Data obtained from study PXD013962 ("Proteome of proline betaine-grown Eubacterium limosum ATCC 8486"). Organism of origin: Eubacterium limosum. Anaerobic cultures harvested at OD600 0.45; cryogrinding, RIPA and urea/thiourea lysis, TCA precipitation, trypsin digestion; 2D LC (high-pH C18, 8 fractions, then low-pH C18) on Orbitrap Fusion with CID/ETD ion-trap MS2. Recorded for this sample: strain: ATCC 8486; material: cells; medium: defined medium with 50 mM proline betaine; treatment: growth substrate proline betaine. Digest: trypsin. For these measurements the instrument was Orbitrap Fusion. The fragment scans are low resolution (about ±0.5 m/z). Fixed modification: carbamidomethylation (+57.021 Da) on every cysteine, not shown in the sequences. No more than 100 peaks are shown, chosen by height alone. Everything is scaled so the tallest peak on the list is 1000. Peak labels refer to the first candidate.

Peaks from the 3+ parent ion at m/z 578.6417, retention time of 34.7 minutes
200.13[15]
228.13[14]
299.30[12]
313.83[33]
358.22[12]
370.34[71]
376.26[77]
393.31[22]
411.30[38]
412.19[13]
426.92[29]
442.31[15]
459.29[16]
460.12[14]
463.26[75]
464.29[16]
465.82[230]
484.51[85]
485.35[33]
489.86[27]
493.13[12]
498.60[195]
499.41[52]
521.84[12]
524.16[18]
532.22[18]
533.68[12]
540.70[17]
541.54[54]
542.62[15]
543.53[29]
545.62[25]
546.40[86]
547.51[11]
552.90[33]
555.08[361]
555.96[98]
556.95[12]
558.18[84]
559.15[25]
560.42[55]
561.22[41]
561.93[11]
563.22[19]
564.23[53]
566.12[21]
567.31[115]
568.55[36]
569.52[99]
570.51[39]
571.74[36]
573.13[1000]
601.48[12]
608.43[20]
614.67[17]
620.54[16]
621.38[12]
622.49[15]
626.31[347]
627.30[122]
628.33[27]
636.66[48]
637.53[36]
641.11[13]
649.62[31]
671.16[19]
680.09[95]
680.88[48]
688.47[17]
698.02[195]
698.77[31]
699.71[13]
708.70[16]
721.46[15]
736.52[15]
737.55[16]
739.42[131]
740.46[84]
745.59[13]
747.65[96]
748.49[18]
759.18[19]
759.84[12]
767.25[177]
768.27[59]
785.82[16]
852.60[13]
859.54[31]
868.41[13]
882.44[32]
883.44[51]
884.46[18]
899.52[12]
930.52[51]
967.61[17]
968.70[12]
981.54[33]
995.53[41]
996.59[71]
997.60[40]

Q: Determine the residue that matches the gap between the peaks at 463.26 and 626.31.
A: Delta = 163.05; match: tyrosine (Y) (residue mass 163.06).

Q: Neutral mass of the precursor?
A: From (m/z − 1.00728) × 3 we get 1732.903 Da.

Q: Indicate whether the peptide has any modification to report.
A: Modifications to report: none.

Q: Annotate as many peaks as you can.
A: y7^2+ at 370.34, y4 at 376.26, b3 at 393.31, y8^2+ at 426.92, y5 at 463.26, y5 M+1 at 464.29, y9^2+ at 484.51, b8^2+ at 498.60, b9^2+ at 555.08, y10^2+ at 558.18, y6 at 626.31, y6 M+1 at 627.30, b11^2+ at 680.09, y7 at 739.42, b7 at 882.44, b8 at 995.53

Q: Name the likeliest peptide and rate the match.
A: KTYNLFDIIYSGTAK, probability 0.99

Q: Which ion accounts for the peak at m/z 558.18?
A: m/z 558.18 = y10^2+; the last 10 residues (FDIIYSGTAK), charge 2+.